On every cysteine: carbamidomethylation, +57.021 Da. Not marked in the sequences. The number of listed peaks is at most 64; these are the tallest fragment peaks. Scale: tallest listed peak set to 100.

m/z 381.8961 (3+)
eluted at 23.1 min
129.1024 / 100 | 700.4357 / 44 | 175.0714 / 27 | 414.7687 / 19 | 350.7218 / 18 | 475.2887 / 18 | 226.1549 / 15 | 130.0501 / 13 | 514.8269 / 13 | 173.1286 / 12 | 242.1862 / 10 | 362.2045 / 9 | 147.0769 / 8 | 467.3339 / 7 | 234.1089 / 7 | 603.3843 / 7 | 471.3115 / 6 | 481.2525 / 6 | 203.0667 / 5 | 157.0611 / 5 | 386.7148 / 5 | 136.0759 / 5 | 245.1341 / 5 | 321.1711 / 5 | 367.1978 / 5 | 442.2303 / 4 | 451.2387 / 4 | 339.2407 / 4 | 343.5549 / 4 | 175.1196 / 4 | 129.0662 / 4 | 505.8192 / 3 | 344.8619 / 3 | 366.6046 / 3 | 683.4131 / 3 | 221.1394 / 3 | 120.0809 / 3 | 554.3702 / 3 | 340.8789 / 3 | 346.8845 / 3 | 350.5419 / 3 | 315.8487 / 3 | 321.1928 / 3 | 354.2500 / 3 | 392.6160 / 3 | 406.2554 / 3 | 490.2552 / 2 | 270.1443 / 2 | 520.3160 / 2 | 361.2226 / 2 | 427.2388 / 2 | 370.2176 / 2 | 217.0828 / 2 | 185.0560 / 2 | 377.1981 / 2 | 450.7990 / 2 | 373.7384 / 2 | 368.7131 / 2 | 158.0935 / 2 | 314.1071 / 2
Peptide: DSLKPKLKSQ (prob. 99%)
Modifications: none
Molecular formula: C50H90N14O16
Monoisotopic mass: 1142.6659 Da
Precursor mass error: +0.5 ppm
Matched intensity: 54%
Neutral mass: 1142.666 Da
Order not fixed by the main ion series: none
Matched peaks:
y1 +Q 147.08
y2 +S 234.11
y3 +K 362.20
y4 +L 475.29
y5 +K 603.38
y6 +P 700.44
y6²⁺ 350.72
y7²⁺ +K 414.77
y8²⁺ +L 471.31
y9²⁺ +S 514.83
y9³⁺ 343.55
b2 +DS 203.07
y1-H2O 129.07
y1-NH3 130.05
y2-NH3 217.08
y6-NH3 683.41
y7-NH3²⁺ 406.26
y9-H2O²⁺ 505.82
b2-H2O 185.06
a2 175.07
int(KP) 226.15
int(LK) 242.19
int(LKP) 339.24
int(KPK) 354.25
int(LKPK) 467.33
int(PKLKS) 554.37

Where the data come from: Digestion was done with Asp-N. Acquired on Orbitrap Exploris 480 with HCD.